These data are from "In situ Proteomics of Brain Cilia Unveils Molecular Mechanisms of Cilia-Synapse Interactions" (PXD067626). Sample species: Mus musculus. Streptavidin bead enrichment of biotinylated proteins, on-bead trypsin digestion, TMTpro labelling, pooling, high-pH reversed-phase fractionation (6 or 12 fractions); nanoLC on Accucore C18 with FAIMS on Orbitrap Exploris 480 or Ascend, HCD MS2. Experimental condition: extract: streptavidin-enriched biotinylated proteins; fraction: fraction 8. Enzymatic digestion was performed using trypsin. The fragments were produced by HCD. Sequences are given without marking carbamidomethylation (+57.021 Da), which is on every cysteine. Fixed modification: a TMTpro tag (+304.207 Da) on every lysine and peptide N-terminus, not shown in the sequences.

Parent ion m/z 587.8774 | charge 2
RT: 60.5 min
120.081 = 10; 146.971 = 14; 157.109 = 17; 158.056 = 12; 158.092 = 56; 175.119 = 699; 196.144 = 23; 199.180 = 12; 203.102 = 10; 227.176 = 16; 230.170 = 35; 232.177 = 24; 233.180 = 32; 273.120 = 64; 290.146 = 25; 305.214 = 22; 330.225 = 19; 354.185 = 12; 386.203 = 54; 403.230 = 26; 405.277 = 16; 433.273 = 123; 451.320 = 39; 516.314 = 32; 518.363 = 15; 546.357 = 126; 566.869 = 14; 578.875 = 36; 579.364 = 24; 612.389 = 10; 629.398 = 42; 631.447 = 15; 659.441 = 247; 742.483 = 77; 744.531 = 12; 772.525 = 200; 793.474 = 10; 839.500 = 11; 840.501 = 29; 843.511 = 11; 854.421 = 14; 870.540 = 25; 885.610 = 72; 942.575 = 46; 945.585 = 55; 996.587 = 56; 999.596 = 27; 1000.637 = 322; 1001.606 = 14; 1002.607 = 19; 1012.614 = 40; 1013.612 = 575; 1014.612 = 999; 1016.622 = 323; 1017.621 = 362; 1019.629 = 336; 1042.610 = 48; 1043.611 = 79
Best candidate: QLLILDR [95%]
Modified residues: only the fixed ones | Elemental formula: C47[13C]7H96N12[15N]2O14 | Monoisotopic mass: 1173.7406 Da | Mass error: -0.3 ppm | Share of listed intensity explained: 41% | Bond coverage: 6 of 6 | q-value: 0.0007
Fragment matches:
- 175.119: y1
- 1000.637: b6
- 659.441: b3
- 772.525: b4
- 546.357: b2
- 433.273: b1
- 742.483: y6
- 885.610: b5
- 273.120: y2-NH3
- 158.092: y1-NH3
- 386.203: y3-NH3
- 629.398: y5
- 578.875: parent-H2O++
- 516.314: y4
- 403.230: y3
- 290.146: y2
- 579.364: parent-NH3++
- 305.214: tag ion
- 157.109: y1-H2O
- 405.277: a1
- 518.363: a2
- 631.447: a3
- 744.531: a4